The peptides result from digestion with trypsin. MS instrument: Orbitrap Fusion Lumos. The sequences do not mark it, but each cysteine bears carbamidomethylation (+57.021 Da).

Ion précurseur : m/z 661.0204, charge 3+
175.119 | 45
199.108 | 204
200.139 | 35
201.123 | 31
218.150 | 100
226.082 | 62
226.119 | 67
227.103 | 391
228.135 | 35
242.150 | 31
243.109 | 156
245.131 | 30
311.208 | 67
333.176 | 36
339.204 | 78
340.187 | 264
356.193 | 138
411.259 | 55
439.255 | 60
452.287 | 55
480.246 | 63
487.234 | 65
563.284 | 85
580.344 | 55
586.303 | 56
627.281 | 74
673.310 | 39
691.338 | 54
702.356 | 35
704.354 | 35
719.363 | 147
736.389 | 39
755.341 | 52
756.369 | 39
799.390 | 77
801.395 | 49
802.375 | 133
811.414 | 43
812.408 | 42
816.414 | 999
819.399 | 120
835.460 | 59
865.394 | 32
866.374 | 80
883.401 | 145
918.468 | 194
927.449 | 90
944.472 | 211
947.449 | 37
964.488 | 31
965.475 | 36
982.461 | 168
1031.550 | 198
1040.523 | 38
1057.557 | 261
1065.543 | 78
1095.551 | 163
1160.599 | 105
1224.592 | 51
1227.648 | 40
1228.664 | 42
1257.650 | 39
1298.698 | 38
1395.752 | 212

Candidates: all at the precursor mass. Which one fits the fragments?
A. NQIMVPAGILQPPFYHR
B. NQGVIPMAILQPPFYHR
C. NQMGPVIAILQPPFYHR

A, NQIMVPAGILQPPFYHR. How many b and y ions match? 12 for A, 7 for B and 8 for C.

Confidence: almost certain
Annotation: [(816.414, "y6+"), (1057.557, "y8+"), (1395.752, "y12+"), (944.472, "y7+"), (243.109, "b2+"), (719.363, "y5+"), (356.193, "b3+"), (927.449, "y7-NH3+"), (339.204, "LQP internal"), (799.390, "y6-NH3+"), (226.119, "QP internal"), (487.234, "b4+"), (226.082, "b2-NH3+"), (586.303, "b5+"), (452.287, "ILQP internal"), (580.344, "PAGILQ internal"), (175.119, "y1+"), (811.414, "b8+"), (1040.523, "y8-NH3+"), (1298.698, "y11+"), (242.150, "QI internal"), (245.131, "IM internal")]